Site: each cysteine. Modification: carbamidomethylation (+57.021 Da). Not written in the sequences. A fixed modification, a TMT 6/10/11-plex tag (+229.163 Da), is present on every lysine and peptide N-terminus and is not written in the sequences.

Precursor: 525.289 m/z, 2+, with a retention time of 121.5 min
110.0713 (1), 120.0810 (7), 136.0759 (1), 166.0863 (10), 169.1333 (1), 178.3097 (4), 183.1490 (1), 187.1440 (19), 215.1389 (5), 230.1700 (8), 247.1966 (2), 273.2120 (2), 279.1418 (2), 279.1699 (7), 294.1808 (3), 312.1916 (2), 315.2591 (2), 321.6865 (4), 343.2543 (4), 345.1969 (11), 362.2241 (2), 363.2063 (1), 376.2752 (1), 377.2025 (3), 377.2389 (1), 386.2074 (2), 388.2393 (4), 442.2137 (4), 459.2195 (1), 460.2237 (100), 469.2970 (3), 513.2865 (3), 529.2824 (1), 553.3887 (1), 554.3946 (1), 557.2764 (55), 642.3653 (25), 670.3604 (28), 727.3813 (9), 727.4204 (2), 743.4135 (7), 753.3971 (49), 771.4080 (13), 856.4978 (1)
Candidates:
#1 DDPITLF: very high, 99%
Chemical formula: C46[13C]4H77N8[15N]O15; Explained intensity: 86%; Backbone bonds with an ion: 6 of 6; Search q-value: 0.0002; Protein's organism: Mus musculus; Neutral mass: 1048.563 Da; Specificity: one end was not made by the enzyme
Peaks accounted for: imm. F 120.0810, y1 166.0863, IT-CO internal 187.1440, IT internal 215.1389, tag ion 230.1700, y2 279.1699, PIT-H2O internal 294.1808, PIT internal 312.1916, b1 345.1969, b2-H2O 442.2137, b2 460.2237, a3 529.2824, b3 557.2764, a4 642.3653, b4 670.3604, a5 743.4135, b5-H2O 753.3971, b5 771.4080

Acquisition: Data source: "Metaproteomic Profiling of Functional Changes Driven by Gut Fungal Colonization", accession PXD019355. Taxon: Mus musculus. Gnotobiotic mice were colonized with a bacterial consortium, a fungal consortium, both, or kept germ-free to study how gut fungi change the host proteome. Jejunal tissue was analysed with TMT 6-plex labelling, with several samples mixed in each run. Sample conditions: material: jejunal tissue. Peptides were generated by digestion with trypsin. How were the spectra acquired? On Orbitrap Fusion Lumos, using HCD.